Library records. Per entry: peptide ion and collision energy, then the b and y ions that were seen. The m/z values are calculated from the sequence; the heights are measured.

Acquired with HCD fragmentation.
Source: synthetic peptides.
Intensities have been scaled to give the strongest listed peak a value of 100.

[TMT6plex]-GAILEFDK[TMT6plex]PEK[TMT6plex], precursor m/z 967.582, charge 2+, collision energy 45
287.192 : 45 b1, 358.229 : 100 b2,
376.276 : 36 y1, 471.313 : 57 b3,
505.318 : 6 y2, 584.397 : 31 b4,
602.371 : 48 y3, 713.440 : 31 b5,
860.508 : 5 b6, 959.629 : 16 y4,
975.535 : 25 b7, 1074.656 : 2 y5,
1221.724 : 3 y6, 1332.793 : 2 b8

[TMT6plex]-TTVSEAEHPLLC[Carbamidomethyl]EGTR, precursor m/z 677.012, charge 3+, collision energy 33
175.119 : 9 y1, 331.218 : 4 b1,
333.188 : 10 y3, 432.266 : 4 b2,
462.231 : 3 y4, 473.245 : 13 y8 2+,
531.334 : 10 b3, 541.774 : 4 y9 2+,
542.777 : 28 b8 2+, 591.304 : 3 b9 2+,
618.366 : 6 b4, 622.261 : 11 y5,
647.846 : 3 b10 2+, 704.388 : 1 b11 2+,
735.345 : 14 y6, 747.409 : 16 b5,
818.446 : 17 b6, 848.429 : 9 y7,
945.482 : 53 y8, 947.488 : 100 b7,
1082.541 : 2 y9, 1084.547 : 8 b8

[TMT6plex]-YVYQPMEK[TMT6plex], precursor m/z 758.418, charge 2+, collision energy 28
376.276 : 24 y1, 393.234 : 45 b1,
492.302 : 47 b2, 505.318 : 9 y2,
636.359 : 4 y3, 655.365 : 28 b3,
733.412 : 100 y4, 783.424 : 63 b4,
861.470 : 15 y5, 1011.517 : 3 b6,
1024.533 : 23 y6, 1123.602 : 14 y7,
1140.560 : 5 b7

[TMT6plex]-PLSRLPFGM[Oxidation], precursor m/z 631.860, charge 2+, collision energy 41
166.053 : 24 y1, 223.075 : 21 y2,
327.223 : 5 b1, 342.224 : 100 b4 2+,
370.143 : 11 y3, 398.766 : 16 b5 2+,
440.307 : 68 b2, 447.292 : 13 b6 2+,
467.196 : 18 y4, 520.826 : 21 b7 2+,
527.339 : 45 b3, 549.337 : 26 b8 2+,
683.440 : 16 b4, 796.524 : 5 b5

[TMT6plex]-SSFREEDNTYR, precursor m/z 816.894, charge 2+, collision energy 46
175.119 : 100 y1, 317.202 : 23 b1,
338.182 : 18 y2, 404.234 : 26 b2,
439.230 : 6 y3, 483.248 : 4 b6 2+,
540.762 : 17 b7 2+, 551.303 : 17 b3,
553.273 : 51 y4, 668.300 : 7 y5,
707.404 : 3 b4, 797.342 : 8 y6,
926.385 : 10 y7, 965.489 : 5 b6,
1080.516 : 11 b7

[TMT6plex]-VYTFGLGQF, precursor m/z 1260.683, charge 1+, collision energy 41
166.086 : 2 y1, 329.239 : 100 b1,
492.302 : 67 b2, 593.350 : 43 b3,
740.418 : 14 b4, 797.440 : 25 b5,
910.524 : 3 b6, 967.545 : 2 b7

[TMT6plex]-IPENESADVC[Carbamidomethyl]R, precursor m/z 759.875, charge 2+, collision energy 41
175.119 : 46 y1, 335.150 : 15 y2,
343.254 : 81 b1, 434.218 : 100 y3,
440.307 : 2 b2, 549.245 : 10 y4,
569.350 : 9 b3, 620.282 : 7 y5,
683.393 : 9 b4, 707.314 : 26 y6,
812.435 : 7 b5, 836.357 : 6 y7,
899.467 : 3 b6, 950.400 : 23 y8,
970.504 : 2 b7, 1079.442 : 9 y9,
1085.531 : 17 b8, 1176.495 : 89 y10